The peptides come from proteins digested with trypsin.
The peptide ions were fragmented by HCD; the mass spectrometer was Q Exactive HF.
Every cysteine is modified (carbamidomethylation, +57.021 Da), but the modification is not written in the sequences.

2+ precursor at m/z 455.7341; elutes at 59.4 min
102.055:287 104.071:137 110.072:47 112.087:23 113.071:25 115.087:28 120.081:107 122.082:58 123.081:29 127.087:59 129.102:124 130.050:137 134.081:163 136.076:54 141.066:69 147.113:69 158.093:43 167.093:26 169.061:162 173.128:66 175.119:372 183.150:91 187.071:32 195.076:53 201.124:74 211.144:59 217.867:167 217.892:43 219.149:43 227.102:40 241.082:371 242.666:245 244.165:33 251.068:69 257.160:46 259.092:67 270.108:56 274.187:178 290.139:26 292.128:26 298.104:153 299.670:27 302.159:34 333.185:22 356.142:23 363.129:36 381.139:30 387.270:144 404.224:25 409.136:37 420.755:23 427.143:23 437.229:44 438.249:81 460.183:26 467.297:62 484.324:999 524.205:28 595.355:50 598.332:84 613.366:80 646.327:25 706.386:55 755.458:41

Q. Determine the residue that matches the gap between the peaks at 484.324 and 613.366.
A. The separation is 129.042, consistent with glutamate (E) at residue mass 129.043.

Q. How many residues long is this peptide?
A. Peptide length = 8 residues.

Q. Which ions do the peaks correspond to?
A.
- imm E, 102.06
- imm R-NH3, 112.09
- a2+, 141.07
- y1-NH3+, 158.09
- b2+, 169.06
- y1+, 175.12
- PL-CO internal, 183.15
- GE internal, 187.07
- PL internal, 211.14
- EP internal, 227.10
- EE-H2O internal, 241.08
- y4++, 242.67
- y2-NH3+, 257.16
- EE internal, 259.09
- a3+, 270.11
- y2+, 274.19
- b3+, 298.10
- EEP internal, 356.14
- y3+, 387.27
- b4-H2O+, 409.14
- b4+, 427.14
- y4-NH3+, 467.30
- y4+, 484.32
- y5-H2O+, 595.36
- y5+, 613.37

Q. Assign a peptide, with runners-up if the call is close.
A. [Gln->pyro-Glu]-QGEEPLVR (0.99)

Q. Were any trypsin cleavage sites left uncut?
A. Count: 0.

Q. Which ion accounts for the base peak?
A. The peak at m/z 484.324 is assigned to y4+, which represents the last 4 residues (PLVR), charge 1+.